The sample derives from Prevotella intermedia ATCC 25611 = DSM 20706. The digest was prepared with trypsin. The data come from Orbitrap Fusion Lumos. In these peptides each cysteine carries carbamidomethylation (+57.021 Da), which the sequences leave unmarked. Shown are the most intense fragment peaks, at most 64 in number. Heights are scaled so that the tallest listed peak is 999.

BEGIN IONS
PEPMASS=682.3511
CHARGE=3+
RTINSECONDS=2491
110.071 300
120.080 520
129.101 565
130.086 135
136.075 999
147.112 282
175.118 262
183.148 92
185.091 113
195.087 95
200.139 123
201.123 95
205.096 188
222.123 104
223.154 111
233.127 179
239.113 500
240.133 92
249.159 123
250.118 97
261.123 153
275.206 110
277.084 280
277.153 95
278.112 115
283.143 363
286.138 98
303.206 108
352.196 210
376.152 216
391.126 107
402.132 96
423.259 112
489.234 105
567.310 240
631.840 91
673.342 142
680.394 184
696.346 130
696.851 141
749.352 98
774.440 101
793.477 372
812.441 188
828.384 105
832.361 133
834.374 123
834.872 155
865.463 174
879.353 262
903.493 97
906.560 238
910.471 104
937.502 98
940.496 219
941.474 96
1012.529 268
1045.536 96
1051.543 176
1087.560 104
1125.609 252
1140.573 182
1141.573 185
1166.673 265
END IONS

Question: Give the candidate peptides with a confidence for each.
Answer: M[Oxidation]EVLM[Oxidation]ENPYILIYEKK, 99%

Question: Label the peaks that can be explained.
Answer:
* 136.075 = imm(Y)
* 129.101 = y1-18
* 793.477 = y6
* 147.112 = y1
* 277.084 = b2
* 1166.673 = y9
* 879.353 = b7
* 567.310 = y4
* 906.560 = y7
* 940.496 = y15-18(2+)
* 376.152 = b3
* 680.394 = y5
* 130.086 = y1-17
* 275.206 = y2
* 391.126 = int(M[Oxidation]EN)
* 489.234 = b4
Apparently also in the isolation window: THLFDDVIYLK (2+), giving b2 239.113, b3 352.196, y3 423.259, b7 828.384, y7 865.463, y8 1012.529, y9 1125.609